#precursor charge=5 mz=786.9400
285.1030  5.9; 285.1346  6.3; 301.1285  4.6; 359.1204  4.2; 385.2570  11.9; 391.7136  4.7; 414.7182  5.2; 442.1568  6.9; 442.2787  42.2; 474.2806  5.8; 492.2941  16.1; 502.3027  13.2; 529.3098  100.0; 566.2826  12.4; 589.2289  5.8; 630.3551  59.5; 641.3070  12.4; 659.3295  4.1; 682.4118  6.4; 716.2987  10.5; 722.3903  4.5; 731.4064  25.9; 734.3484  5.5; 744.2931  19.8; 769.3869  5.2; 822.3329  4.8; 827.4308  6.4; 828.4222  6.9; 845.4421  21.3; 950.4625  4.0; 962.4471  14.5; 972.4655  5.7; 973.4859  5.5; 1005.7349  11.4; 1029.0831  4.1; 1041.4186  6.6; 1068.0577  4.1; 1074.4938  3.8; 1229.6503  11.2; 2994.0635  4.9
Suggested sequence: DQDTFHPSGGSHTTHGSESDGHSHGSQEGGANTTSGPIR picked at isotope +1
Probability correct: 0.55
Also possible: something unlisted (confidence 0.45)
Observed mass: 3929.664 Da (M+1 peak)
Peaks accounted for:
ion	m/z
int FH	285.13
b3	359.12
y3	385.26
y8-NH3^2	414.72
b4-H2O	442.16
y4	442.28
y5	529.31
b5-H2O	589.23
y6	630.36
a6	716.30
y7	731.41
b6	744.29
y8-H2O	827.43
y8-NH3	828.42
y8	845.44
b31^3	1029.08

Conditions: Organism(s): Homo sapiens. Experimental condition: material: eutopic endometrial stromal cells; clinical group: control (no endometriosis); method: SILAC spike-in standard, Q Exactive LC-MS/MS. Ions fragmented via HCD.